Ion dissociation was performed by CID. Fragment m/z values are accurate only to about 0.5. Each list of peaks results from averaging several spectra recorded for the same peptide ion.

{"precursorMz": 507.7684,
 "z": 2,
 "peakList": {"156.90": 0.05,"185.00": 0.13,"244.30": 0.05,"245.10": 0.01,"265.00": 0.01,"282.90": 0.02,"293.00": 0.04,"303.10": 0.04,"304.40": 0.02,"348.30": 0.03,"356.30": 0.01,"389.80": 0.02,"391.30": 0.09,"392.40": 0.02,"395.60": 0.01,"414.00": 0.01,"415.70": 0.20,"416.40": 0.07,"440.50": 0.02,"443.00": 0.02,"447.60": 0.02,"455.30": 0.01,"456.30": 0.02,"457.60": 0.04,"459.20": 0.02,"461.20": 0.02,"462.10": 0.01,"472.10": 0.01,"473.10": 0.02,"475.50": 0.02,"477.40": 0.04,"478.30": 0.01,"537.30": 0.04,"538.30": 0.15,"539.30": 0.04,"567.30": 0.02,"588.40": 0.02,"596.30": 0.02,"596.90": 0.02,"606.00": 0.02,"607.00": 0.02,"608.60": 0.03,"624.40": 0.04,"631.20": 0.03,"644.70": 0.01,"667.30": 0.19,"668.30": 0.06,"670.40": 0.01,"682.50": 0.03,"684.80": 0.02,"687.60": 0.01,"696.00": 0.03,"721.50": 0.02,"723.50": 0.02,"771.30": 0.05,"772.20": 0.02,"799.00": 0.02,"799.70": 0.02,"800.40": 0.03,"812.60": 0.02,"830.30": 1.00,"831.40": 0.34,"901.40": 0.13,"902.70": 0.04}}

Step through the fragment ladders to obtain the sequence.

The precursor m/z of 507.7684 at charge 2+ translates to a neutral mass of 1013.522 Da.

y series, read from the C-terminus, beginning at water plus a proton (19.018):
y2 244.30: +225.28 = a gap (could be K/Q + P, in either order)
y3 391.30: +147.00 = F
y4 538.30: +147.00 = F
y5 667.30: +129.00 = E
y6 830.30: +163.00 = Y
y7 901.40: +71.10 = A
Last y ion to whole peptide (MH+): 113.13 = L/I

Here is the b series, read from the N-terminus and starting from a proton (1.007):
b2 185.00: +183.99 = a gap (could be A + L/I, or P + S, in either order)
b3 348.30: +163.30 = Y
b4 477.40: +129.10 = E
b5 624.40: +147.00 = F
b6 771.30: +146.90 = F
End of the b ladder to MH+ - H2O: 225.22 = a gap (could be K/Q + P, in either order)

Partial sequence: LAYEFF(225.28 Da). Leu and Ile weigh the same, so both are written L.

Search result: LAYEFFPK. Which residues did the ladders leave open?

The gap of 225.28 is PK, calculated 225.148.
Calculated mass 1013.522 Da; observed 1013.522 Da.

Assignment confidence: confident, 99%
Peaks accounted for: 185.00 -> b2, 244.30 -> y2, 348.30 -> b3, 391.30 -> y3, 392.40 -> y3 M+1, 415.70 -> y6^2+, 459.20 -> b4-H2O, 477.40 -> b4, 478.30 -> b4 M+1, 538.30 -> y4, 539.30 -> y4 M+1, 624.40 -> b5, 667.30 -> y5, 668.30 -> y5 M+1, 771.30 -> b6, 772.20 -> b6 M+1, 830.30 -> y6, 831.40 -> y6 M+1, 901.40 -> y7